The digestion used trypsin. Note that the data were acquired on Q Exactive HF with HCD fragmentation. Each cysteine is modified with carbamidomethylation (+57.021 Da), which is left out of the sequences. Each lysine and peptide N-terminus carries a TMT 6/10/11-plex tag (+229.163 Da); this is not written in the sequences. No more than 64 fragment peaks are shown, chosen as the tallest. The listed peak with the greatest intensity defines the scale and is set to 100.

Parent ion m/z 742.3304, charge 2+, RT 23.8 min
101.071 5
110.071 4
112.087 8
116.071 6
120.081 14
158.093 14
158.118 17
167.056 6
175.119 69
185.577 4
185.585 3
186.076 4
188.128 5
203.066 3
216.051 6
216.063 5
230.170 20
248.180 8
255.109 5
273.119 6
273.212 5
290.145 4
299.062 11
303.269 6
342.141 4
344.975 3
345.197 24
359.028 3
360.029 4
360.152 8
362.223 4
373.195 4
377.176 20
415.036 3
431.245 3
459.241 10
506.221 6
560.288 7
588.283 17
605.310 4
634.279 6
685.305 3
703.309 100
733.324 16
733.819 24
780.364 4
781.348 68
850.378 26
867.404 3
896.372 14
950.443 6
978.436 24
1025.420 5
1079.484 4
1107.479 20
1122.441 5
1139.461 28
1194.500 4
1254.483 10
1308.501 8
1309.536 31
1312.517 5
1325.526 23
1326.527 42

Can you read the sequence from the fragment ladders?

The neutral mass of the precursor (m/z 742.3304, 2+) is 1482.646 Da.

y series, C-terminal end first, starting from the mass of water plus a proton (19.018):
y1 175.119: +156.101 = R
y2 290.145: +115.026 = perhaps D
y3 377.176: +87.031 = S
y4 506.221: +129.045 = E
y5 634.279: +128.058 = Q
y6 781.348: +147.069 = F
y7 896.372: +115.024 = D
y8 1025.420: +129.048 = E
y9 1139.461: +114.041 = N
Gap between the last y ion and the whole peptide (MH+): 344.19 = D with the terminal +229.16

b series from the N-terminal end, starting value H+ (1.007):
b1 345.197: +344.190 = D with the terminal +229.16
b2 459.241: +114.044 = N
b3 588.283: +129.042 = E
b4 703.309: +115.026 = D
b5 850.378: +147.069 = F
b6 978.436: +128.058 = Q
b7 1107.479: +129.043 = E
b8 1194.500: +87.021 = S
b9 1309.536: +115.036 = perhaps D
Remainder from the last b ion to MH+ minus water: 156.11 = R

What the steps support is DNEDFQES{115.036}R; they leave the rest open.

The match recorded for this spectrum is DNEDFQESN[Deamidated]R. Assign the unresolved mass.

N[Deamidated] accounts for the 115.036 gap (calc. 115.027).
The peptide's calculated mass is 1482.643 Da.

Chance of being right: 0.99
Fragment annotation: 175.119 = y1, 290.145 = y2, 377.176 = y3, 506.221 = y4, 634.279 = y5, 781.348 = y6, 896.372 = y7, 1025.420 = y8, 1139.461 = y9, 345.197 = b1, 459.241 = b2, 588.283 = b3, 703.309 = b4, 850.378 = b5, 978.436 = b6, 1107.479 = b7, 1194.500 = b8, 1309.536 = b9, 158.093 = y1-NH3, 273.119 = y2-NH3, 360.152 = y3-NH3, 1122.441 = y9-NH3, 685.305 = b4-H2O, 431.245 = a2, 560.288 = a3, 950.443 = a6, 1079.484 = a7, 733.324 = p-H2O++, 733.819 = p-NH3++, 203.066 = int SN[Deamidated], 101.071 = immonium Q, 112.087 = immonium R-NH3, 120.081 = immonium F, 230.170 = intact tag